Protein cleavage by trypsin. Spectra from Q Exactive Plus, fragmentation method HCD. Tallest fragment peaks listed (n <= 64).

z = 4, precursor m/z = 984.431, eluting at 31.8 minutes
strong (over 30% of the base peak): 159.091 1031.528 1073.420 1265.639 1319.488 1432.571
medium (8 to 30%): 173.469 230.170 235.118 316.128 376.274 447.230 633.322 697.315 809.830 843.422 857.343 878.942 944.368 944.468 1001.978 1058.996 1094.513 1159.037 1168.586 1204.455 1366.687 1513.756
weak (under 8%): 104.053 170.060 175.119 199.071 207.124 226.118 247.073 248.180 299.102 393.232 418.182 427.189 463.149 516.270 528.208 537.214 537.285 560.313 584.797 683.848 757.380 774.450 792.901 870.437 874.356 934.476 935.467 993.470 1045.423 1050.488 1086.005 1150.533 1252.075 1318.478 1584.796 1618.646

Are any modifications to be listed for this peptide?
Yep: a TMT 6/10/11-plex tag on the N-terminus, carbamidomethylation on C4, carbamidomethylation on C5, deamidation on N15 and carbamidomethylation on C25.

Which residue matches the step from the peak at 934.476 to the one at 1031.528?
Gap of 97.052 observed, consistent with residue mass 97.053 for proline (P).

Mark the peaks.
175.119 y1 +R, 447.230 y4 +GQS, 560.313 y5 +I, 774.450 y7 +TI, 934.476 y8 +C(cam), 1031.528 y9 +P, 516.270 y9^2, 1168.586 y10 +H, 584.797 y10^2, 1265.639 y11 +P, 633.322 y11^2, 1366.687 y12 +T, 683.848 y12^2, 1513.756 y13 +F, 757.380 y13^2, 1584.796 y14 +A, 792.901 y14^2, 843.422 y15^2 +T, 878.942 y16^2 +A, 944.468 y17^2 +M, 1001.978 y18^2 +N(deam), 1058.996 y19^2 +N, 1094.513 y20^2 +A, 1159.037 y21^2 +E, 1252.075 y22^2 +W, 393.232 b1 +(tmt)-Y, 537.285 b3 +GS, 697.315 b4 +C(cam), 857.343 b5 +C(cam), 1073.420 b7 +SE, 1204.455 b8 +M, 1319.488 b9 +D, 1432.571 b10 +I, 1618.646 b11 +W, 993.470 y18-NH3^2, 1050.488 y19-NH3^2, 1086.005 y20-NH3^2, 1150.533 y21-NH3^2, 1045.423 a7, 207.124 internal PH-CO, 235.118 internal PH, 247.073 internal MD, 316.128 internal WE, 463.149 internal SEMD, 104.053 immonium M, 159.091 immonium W, 230.170 whole tag

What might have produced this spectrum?
  (tmt)-YGSC(cam)C(cam)SEMDIWEANN(deam)MATAFTPHPC(cam)TIIGQSR 90%
  (tmt)-YGSC(cam)C(cam)SEMDIWEAN(deam)NMATAFTPHPC(cam)TIIGQSR 10%
The peaks do not settle the modification site.

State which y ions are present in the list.
y1, y4, y5, y7, y8, y9, y10, y11, y12, y13, y14, y15, y16, y17, y18, y19, y20, y21 and y22.

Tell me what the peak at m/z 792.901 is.
At m/z 792.901: y14^2, corresponding to the last 14 residues (AFTPHPCTIIGQSR), charge 2+.